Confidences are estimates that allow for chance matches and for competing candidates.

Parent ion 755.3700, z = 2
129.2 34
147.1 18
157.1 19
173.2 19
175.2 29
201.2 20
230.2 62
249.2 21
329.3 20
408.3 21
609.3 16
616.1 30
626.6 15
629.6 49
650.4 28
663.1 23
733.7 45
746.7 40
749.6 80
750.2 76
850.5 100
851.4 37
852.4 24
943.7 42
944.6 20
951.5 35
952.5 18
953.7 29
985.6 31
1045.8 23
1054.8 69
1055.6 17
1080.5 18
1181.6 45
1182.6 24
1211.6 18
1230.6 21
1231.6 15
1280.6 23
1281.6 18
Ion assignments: y1 +R 175.2, y6 650.4, y8 +PC 850.5, y9 +T 951.5, y10 +E 1080.5, y11 +T 1181.6, y12 +V 1280.6, b2 +TQ 230.2, b3 +V 329.3, y1-H2O 157.1, p-H2O²⁺ 746.7, y8+i 851.4, y9+i 952.5, y11+i 1182.6, y12+i 1281.6
Potential peptides:
- TQVTETPCPPPSPR	very strong
Modifications: none | Formula: C64H104N18O22S | Theoretical neutral mass: 1508.7293 Da | Matched intensity: 40% | Backbone bonds with an ion: 7 of 13 | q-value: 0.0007 | Protein: Kelch domain-containing protein 4 (Klhdc4, Q921I2) | Protein positions: 51-64 | Order taken from the database: T1-Q2, P7-C8, P9-P13

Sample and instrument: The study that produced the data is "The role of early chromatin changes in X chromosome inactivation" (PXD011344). The sample derives from Mus musculus. Sample details: strain: TX1072 female embryonic stem cell line or derived clone; material: embryonic stem cell nuclear extract; extract: anti-FLAG immunoprecipitation, on-bead digest. Proteolytic enzyme: trypsin. Instrument and fragmentation method: Orbitrap Fusion, HCD. Fragments were measured at unit resolution, so match them within 0.5 m/z.